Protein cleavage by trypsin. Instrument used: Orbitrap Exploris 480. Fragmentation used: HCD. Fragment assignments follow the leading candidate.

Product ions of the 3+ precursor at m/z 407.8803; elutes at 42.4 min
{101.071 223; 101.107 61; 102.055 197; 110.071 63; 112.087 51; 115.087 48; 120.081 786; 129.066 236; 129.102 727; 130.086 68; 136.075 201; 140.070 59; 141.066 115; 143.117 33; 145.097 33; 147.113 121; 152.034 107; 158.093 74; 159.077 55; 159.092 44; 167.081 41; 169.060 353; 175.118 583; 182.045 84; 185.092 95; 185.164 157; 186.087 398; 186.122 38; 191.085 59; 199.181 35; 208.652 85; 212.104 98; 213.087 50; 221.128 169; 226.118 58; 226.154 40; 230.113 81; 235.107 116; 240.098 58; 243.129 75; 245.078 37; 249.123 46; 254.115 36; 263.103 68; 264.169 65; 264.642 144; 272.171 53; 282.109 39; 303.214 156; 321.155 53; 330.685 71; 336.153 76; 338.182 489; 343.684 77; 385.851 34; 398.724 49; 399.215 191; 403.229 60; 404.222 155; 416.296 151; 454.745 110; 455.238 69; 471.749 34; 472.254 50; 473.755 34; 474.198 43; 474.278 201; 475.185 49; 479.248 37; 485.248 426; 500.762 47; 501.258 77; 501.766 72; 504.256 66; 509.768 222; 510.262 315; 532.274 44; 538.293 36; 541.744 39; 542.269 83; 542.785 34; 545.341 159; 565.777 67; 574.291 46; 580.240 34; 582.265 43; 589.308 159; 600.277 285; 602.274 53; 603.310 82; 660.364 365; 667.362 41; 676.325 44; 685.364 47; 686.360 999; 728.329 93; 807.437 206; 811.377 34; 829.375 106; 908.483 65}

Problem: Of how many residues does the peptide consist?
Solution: 10 residues in total.

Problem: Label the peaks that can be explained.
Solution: 175.118 = y(1), 303.214 = y(2), 416.296 = y(3), 208.652 = y(3)++, 545.341 = y(4), 660.364 = y(5), 330.685 = y(5)++, 807.437 = y(6), 404.222 = y(6)++, 908.483 = y(7), 454.745 = y(7)++, 186.087 = b(2), 264.169 = y(4)-H2O++, 509.768 = y(8)-H2O++, 510.262 = y(8)-NH3++, 574.291 = y(9)-NH3++, 169.060 = b(2)-NH3, 158.093 = a(2), 101.071 = Q immonium, 101.107 = K immonium, 102.055 = E immonium, 112.087 = R-NH3 immonium, 120.081 = F immonium

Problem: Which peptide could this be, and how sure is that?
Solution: GQQTFDEIKR
Match confidence: high, 99%

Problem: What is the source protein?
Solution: Transmembrane protein (RL2654, Q1MFY1, Rhizobium johnstonii), residues 2307 to 2316; the same sequence is also encoded elsewhere (other genes: 18).